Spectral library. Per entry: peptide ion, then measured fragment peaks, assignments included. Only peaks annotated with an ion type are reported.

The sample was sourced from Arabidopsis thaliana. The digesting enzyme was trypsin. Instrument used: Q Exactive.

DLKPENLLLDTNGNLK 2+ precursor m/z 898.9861
147.1116=27 [y1]
201.1229=49 [a2]
229.1169=18 [b2]
242.1860=16 [y2-H2O]
260.1960=12 [y2]
339.2017=38 [b3-H2O]
341.1431=34 [internal PEN]
357.2111=25 [b3]
431.2605=62 [y4]
454.2267=32 [internal PENL]
528.2754=11 [y5-NH3]
545.3010=24 [y5]
567.3088=27 [b10-H2O++]
583.3079=15 [b5]
629.3303=12 [y6-NH3]
646.3506=43 [y6]
680.3940=26 [internal PENLLL]
761.3742=42 [y7]
810.4338=37 [b7]
890.4770=89 [precursor-NH3++]
906.4970=14 [b8-NH3]
923.5171=39 [b8]
987.5433=59 [y9]
1036.5991=28 [b9]
1100.6121=40 [y10]
1151.6270=57 [b10]
1214.6552=64 [y11]
1423.7462=100 [b13]
ID confidence: 0.90

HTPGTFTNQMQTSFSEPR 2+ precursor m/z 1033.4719
175.1181=3 [y1]
211.1179=5 [a2]
239.1125=39 [b2]
255.1439=1 [y2-NH3]
272.1710=12 [y2]
488.2444=2 [y4]
618.2787=2 [y5-NH3]
635.3071=3 [y5]
722.3445=3 [y6]
823.3903=5 [y7]
905.9069=15 [y16-NH3++]
914.4149=98 [y16++]
951.4434=6 [y8]
956.4308=2 [y17-NH3++]
964.9304=12 [y17++]
984.4477=2 [b9]
1024.4603=100 [precursor-H2O++]
1082.4862=8 [y9]
1210.5469=8 [y10]
1324.5984=6 [y11]
1572.7083=6 [y13]
1827.8271=93 [y16]
ID confidence: 0.99